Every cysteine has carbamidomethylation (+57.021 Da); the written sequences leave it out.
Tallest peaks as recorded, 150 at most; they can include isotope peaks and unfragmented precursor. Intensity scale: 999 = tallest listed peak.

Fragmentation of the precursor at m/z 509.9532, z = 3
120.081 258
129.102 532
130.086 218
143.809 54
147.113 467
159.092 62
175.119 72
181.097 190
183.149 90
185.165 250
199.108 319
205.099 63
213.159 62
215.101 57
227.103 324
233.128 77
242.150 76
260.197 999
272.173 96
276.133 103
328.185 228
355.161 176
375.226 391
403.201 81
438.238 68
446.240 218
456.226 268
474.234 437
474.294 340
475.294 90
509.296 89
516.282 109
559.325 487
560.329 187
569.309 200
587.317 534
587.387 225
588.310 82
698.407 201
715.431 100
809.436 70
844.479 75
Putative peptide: LPTFGAPEQLVDLK - 0.99
Mods: none | Formula: C71H114N16O21 | Precursor error: +2.2 ppm | Cleavages seen: 8 of 13 | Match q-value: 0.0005 | Source protein: E3 ubiquitin/ISG15 ligase TRIM25 (TRIM25, Q14258) | Residues: 403-416 | Taxon: Homo sapiens | Neutral mass: 1526.838 Da
Annotation: [(120.081, "imm. F"), (129.102, "y1-H2O"), (130.086, "y1-NH3"), (147.113, "y1"), (181.097, "int. PT-H2O"), (183.149, "a2"), (185.165, "int. LV-CO"), (199.108, "int. PT"), (205.099, "int. FG"), (213.159, "int. LV"), (215.101, "int. VD"), (227.103, "int. PE"), (242.150, "int. QL"), (260.197, "y2"), (276.133, "int. FGA"), (328.185, "int. LVD"), (355.161, "int. PEQ"), (375.226, "y3"), (403.201, "int. PTFG"), (474.234, "int. PTFGA"), (474.294, "y4"), (475.294, "y4 M+1"), (516.282, "b5"), (559.325, "a6"), (560.329, "a6 M+1"), (569.309, "b6-H2O"), (587.317, "b6"), (698.407, "y6-NH3"), (715.431, "y6"), (844.479, "y7")]

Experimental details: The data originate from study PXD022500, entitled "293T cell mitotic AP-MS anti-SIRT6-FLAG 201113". The material is from Homo sapiens. The sample: strain: HEK293T; material: cells; treatment: paclitaxel (mitotic arrest); time: mitosis; medium: DMEM with 10% fetal bovine serum; extract: anti-FLAG immunoprecipitation, in-gel digest. Proteolytic enzyme: trypsin. The mass spectrometer used was Q Exactive HF, with HCD as the fragmentation method.